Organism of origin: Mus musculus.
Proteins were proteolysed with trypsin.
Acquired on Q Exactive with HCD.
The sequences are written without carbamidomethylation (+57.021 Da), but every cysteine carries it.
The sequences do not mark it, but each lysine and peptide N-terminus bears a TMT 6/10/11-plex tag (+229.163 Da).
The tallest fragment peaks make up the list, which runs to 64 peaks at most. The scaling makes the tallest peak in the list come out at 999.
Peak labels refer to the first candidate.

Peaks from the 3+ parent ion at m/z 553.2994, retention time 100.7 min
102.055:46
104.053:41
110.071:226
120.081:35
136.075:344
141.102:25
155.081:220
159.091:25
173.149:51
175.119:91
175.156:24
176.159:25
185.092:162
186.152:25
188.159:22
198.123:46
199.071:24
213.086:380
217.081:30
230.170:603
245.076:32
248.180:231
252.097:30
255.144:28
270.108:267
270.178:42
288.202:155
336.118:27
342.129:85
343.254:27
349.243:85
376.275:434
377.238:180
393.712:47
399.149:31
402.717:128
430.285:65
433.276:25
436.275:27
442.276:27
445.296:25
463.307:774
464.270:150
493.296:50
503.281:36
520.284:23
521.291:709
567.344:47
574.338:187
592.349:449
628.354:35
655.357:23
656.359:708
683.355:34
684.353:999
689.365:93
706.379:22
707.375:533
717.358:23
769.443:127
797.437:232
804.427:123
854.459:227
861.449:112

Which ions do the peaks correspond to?
| m/z | ion |
|---|---|
| 684.353 | b(4) |
| 463.307 | y(2) |
| 521.291 | b(3) |
| 656.359 | a(4) |
| 230.170 | whole tag |
| 707.375 | y(4) |
| 592.349 | y(3) |
| 376.275 | y(1) |
| 213.086 | int PD |
| 136.075 | imm Y |
| 270.108 | int GPD |
| 797.437 | b(5) |
| 854.459 | b(6) |
| 155.081 | int GP |
| 574.338 | y(3)-H2O |
| 377.238 | b(1) |
| 185.092 | int PD-CO |
| 464.270 | b(2) |
| 402.717 | y(5)^2 |
| 769.443 | a(5) |
| 804.427 | y(5) |
| 861.449 | y(6) |
| 689.365 | y(4)-H2O |
| 349.243 | a(1) |
| 342.129 | int PDE |
| 493.296 | a(3) |
| 393.712 | y(5)-H2O^2 |
| 102.055 | imm E |
| 503.281 | b(3)-H2O |
| 120.081 | imm F |
| 245.076 | int DE |
| 399.149 | int GPDE |
| 217.081 | int ES |
| 436.275 | a(2) |
| 445.296 | y(2)-H2O |
| 199.071 | int ES-H2O |

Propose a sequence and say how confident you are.
  FSGYLGPDESK	99%

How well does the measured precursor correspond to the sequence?
A theoretical m/z of 553.2994 puts the error at -0.1 ppm.